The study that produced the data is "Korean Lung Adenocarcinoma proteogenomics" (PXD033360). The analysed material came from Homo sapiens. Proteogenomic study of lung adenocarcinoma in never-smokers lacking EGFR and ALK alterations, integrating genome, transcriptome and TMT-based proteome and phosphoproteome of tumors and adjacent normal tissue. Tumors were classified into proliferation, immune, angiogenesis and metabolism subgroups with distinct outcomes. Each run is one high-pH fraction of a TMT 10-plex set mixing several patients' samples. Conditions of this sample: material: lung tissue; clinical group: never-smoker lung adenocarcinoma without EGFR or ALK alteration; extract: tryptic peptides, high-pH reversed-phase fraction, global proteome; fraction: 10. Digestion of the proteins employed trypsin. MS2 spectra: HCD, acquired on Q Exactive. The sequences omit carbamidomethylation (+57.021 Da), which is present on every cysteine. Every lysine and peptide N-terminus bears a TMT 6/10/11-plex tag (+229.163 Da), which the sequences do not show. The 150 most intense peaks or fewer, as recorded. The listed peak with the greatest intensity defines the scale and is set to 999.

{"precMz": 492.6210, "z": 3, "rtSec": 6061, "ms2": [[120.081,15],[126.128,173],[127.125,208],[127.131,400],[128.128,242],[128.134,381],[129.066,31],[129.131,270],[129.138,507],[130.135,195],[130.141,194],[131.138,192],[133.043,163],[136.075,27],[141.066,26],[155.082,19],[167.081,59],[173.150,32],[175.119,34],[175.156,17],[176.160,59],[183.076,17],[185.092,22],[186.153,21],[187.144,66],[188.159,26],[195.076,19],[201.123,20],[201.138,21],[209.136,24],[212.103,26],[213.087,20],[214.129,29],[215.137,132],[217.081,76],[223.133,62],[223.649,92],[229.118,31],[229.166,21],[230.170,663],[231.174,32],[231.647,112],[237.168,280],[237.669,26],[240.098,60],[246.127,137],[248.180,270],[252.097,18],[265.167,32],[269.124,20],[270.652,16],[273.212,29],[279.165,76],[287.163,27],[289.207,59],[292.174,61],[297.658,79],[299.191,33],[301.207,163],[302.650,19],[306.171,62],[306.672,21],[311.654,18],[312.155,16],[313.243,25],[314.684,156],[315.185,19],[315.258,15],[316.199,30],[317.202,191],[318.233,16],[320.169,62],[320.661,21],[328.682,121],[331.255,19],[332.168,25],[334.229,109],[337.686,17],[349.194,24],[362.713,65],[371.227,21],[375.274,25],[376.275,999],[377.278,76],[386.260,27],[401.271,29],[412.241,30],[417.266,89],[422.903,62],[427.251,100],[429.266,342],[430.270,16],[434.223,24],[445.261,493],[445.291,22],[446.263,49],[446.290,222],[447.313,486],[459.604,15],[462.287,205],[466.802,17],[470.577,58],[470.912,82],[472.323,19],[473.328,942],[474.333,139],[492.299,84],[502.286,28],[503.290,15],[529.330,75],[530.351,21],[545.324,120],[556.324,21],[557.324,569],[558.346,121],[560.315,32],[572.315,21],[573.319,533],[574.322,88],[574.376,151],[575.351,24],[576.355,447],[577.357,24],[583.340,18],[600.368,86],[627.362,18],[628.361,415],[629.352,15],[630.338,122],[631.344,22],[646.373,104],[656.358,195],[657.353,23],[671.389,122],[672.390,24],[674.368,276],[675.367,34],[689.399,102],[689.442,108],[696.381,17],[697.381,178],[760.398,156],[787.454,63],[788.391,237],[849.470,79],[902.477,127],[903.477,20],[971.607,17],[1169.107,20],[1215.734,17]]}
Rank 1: SQQTLDTPK (confidence 0.99)
Formula: C58[13C]8H112N14[15N]2O21
Monoisotopic mass: 1474.8397 Da
Mass error: +1.0 ppm
Intensity explained: 53%
Bond coverage: 8 of 8
Precursor neutral mass: 1474.841 Da
Peak annotations: reporter ion (126.128), reporter ion (127.125), reporter ion (127.131), reporter ion (128.128), reporter ion (128.134), reporter ion (129.131), reporter ion (129.138), reporter ion (130.135), reporter ion (130.141), reporter ion (131.138), whole tag (230.170), whole tag 13C (231.174), y(2)^2 (237.168), y(2)^2 13C (237.669), a(1) (289.207), b(1) (317.202), y(1) (376.275), y(1) 13C (377.278), a(2) (417.266), b(2)-H2O (427.251), b(2) (445.261), b(2) 13C (446.263), y(2) (473.328), y(2) 13C (474.333), a(3) (545.324), b(3) (573.319), b(3) 13C (574.322), y(3) (574.376), a(4) (646.373), b(4)-H2O (656.358), y(4)-H2O (671.389), y(4)-H2O 13C (672.390), b(4) (674.368), b(4) 13C (675.367), y(4) (689.399), b(5) (787.454), b(6) (902.477), b(6) 13C (903.477)